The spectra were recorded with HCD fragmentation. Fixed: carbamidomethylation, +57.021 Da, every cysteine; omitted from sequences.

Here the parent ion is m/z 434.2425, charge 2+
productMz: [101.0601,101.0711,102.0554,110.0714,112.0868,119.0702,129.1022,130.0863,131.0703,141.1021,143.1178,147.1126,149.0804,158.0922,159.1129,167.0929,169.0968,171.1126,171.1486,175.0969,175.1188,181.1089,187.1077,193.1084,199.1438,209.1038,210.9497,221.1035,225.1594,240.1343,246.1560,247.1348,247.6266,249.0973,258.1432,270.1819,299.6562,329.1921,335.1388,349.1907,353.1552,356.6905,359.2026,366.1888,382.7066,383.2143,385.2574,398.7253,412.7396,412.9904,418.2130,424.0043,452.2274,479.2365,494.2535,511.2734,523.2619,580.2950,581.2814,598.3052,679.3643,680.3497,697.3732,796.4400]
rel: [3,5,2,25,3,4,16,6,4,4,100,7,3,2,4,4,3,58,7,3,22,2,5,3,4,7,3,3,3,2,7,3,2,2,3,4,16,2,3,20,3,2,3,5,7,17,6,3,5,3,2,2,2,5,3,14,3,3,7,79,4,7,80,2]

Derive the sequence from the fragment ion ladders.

From precursor m/z 434.2425 and charge 2+, the neutral mass comes to 866.470 Da.

y series from the C-terminal end, starting value H2O + H+ (19.018):
y1 175.1188: +156.1010 = R
y2 246.1560: +71.0372 = A
y3 383.2143: +137.0583 = H
y4 511.2734: +128.0591 = Q
y5 598.3052: +87.0318 = S
y6 697.3732: +99.0680 = V
y7 796.4400: +99.0668 = V
From the end of the y ladder to the whole peptide (MH+): 71.04 = A

The b ladder begins at 1.007 (a proton) and is read from the N-terminus:
b2 171.1126: +170.1053 = a gap that could be A + V, or G + L/I
b3 270.1819: +99.0693 = V

Spectrum assigned to AVVSQHAR (calc. 866.472 Da).

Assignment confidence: 0.99
Fragment ions: 101.07 [imm. Q]; 110.07 [imm. H]; 112.09 [imm. R-NH3]; 143.12 [a2]; 158.09 [y1-NH3]; 159.11 [int(VS-CO)]; 169.10 [int(VS-H2O)]; 171.11 [b2]; 171.15 [int(VV-CO)]; 175.12 [y1]; 181.11 [int(HA-CO)]; 187.11 [int(VS)]; 199.14 [int(VV)]; 209.10 [int(HA)]; 246.16 [y2]; 247.63 [y4-NH3++]; 270.18 [b3]; 299.66 [y5++]; 349.19 [y6++]; 353.16 [int(SQH)]; 366.19 [y3-NH3]; 383.21 [y3]; 398.73 [y7++]; 452.23 [int(VSQH)]; 511.27 [y4]; 580.30 [y5-H2O]; 581.28 [y5-NH3]; 598.31 [y5]; 679.36 [y6-H2O]; 680.35 [y6-NH3]; 697.37 [y6]; 796.44 [y7]